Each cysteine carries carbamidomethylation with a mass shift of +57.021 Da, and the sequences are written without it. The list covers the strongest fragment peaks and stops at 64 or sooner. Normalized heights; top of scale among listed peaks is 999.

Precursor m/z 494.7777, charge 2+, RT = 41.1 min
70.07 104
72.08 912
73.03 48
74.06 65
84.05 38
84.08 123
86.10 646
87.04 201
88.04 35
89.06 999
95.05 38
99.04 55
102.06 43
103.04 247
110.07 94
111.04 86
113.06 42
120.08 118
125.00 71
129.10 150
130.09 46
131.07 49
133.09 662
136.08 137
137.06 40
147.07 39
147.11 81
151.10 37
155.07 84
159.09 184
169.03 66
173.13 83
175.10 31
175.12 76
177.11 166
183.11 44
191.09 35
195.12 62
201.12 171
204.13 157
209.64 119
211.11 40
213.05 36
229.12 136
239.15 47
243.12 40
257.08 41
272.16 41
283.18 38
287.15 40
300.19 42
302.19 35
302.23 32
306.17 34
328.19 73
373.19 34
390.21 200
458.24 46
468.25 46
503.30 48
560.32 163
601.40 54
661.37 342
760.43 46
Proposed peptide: [+27.9949]-SLVTGLWGK
Assignment confidence: 65%
Other candidates: S[+27.9949]LVTGLWGK, probability 20%
The doubt is over which residue is modified.
Fragment assignments, assuming the first: 72.08 V immonium; 86.10 L/I immonium; 661.37 y6+; 390.21 y3+; 159.09 W immonium; 201.12 a2+; 560.32 y5+; 204.13 y2+; 129.10 y1-H2O+; 229.12 b2+; 84.08 K-NH3 immonium; 147.11 y1+; 328.19 b3+; 74.06 T immonium; 503.30 y4+; 760.43 y7+; 458.24 TGLW internal; 468.25 b5-H2O+; 130.09 y1-NH3+; 300.19 a3+; 272.16 TGL internal; 211.11 b2-H2O+; 88.04 a1+; 373.19 y3-NH3+

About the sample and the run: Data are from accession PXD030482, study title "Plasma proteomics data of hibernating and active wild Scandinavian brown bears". In terms of species, the sample is from Ursus arctos arctos. Plasma proteomics of wild subadult Scandinavian brown bears sampled during hibernation (winter) and in the active state (summer). Paired winter and summer samples from the same bears allow identification of proteins linked to hibernation physiology. Sample details: material: blood plasma (EDTA); extract: 50K MWCO filter permeate. Proteins were digested with trypsin. Instrument: Q Exactive HF, HCD.